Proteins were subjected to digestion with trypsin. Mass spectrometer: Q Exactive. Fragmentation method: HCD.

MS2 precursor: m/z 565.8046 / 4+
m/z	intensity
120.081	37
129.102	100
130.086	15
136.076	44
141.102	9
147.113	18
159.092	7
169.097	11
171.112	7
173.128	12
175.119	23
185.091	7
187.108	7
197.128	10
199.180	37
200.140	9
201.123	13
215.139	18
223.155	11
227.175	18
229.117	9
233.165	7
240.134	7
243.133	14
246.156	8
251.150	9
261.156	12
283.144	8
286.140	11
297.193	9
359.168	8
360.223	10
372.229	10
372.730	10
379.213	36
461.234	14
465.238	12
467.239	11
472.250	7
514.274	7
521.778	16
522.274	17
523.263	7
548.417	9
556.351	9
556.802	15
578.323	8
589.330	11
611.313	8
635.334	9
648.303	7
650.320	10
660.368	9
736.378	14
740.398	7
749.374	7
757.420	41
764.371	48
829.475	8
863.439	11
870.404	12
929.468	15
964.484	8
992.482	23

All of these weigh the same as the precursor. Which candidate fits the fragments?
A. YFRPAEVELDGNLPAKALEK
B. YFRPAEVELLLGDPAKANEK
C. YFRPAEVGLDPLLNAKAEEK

Candidate B.

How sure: very strong
Assignments: y1 at 147.113, y4 at 461.234, y5 at 589.330, y6 at 660.368, y7 at 757.420, y7++ at 379.213, y9 at 929.468, y9++ at 465.238, y10++ at 521.778, y11++ at 578.323, b3 at 467.239, b5 at 635.334, b6 at 764.371, b7 at 863.439, b8 at 992.482, y1-H2O at 129.102, y1-NH3 at 130.086, y7-NH3 at 740.398, a2 at 283.144, a6 at 736.378, a8 at 964.484, internal-PA-CO at 141.102, internal-PA at 169.097, internal-LG at 171.112, internal-LL-CO at 199.180, internal-AK at 200.140, internal-EV-CO at 201.123, internal-EL-CO at 215.139, internal-LL at 227.175, internal-EV at 229.117, internal-EL at 243.133, internal-LGD at 286.140, internal-PAK at 297.193, internal-PAKANE at 611.313, F immonium at 120.081, Y immonium at 136.076